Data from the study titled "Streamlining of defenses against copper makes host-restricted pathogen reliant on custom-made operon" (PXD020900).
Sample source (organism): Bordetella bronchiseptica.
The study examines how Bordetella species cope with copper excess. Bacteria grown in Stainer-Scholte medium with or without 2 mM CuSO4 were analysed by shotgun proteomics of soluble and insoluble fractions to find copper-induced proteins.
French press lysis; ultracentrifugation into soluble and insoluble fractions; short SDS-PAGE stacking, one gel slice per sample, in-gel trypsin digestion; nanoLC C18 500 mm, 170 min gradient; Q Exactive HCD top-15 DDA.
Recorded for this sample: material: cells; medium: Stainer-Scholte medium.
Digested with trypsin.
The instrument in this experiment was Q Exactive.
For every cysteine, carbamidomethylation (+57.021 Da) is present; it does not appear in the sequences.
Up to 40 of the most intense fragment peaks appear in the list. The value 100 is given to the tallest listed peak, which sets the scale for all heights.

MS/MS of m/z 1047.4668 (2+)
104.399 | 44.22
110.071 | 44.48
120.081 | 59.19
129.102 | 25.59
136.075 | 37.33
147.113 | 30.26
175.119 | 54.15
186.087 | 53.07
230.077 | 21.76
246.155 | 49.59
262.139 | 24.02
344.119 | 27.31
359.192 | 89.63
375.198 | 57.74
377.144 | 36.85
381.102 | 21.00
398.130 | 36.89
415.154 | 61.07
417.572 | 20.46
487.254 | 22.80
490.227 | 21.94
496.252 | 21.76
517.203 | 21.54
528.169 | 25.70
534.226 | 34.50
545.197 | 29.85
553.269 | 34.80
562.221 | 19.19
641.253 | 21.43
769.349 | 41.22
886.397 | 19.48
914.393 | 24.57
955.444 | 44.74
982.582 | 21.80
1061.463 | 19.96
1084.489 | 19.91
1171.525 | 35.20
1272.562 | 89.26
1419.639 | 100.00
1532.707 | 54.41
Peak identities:
m/z 147.113: y1 +K
m/z 262.139: y2 +D
m/z 359.192: y3 +P
m/z 496.252: y4 +H
m/z 553.269: y5 +G
m/z 769.349: y7 +SE
m/z 955.444: y9 +SV
m/z 1084.489: y10 +E
m/z 1171.525: y11 +S
m/z 1272.562: y12 +T
m/z 1419.639: y13 +F
m/z 1532.707: y14 +L
m/z 186.087: b2 +AN
m/z 415.154: b4 +ND
m/z 562.221: b5 +F
m/z 129.102: y1-H2O
m/z 534.226: y10-NH3++
m/z 398.130: b4-NH3
m/z 545.197: b5-NH3
m/z 230.077: int. ND
m/z 344.119: int. NND
m/z 377.144: int. NDF
m/z 490.227: int. NDFL
m/z 110.071: imm(H)
m/z 120.081: imm(F)
Proposed sequence: ANNDFLFTSESVSEGHPDK (prob. 0.90)
Modified residues: none; Share of listed intensity explained: 70%; Bond coverage: 14 of 18; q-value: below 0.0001; Organism: Bordetella bronchiseptica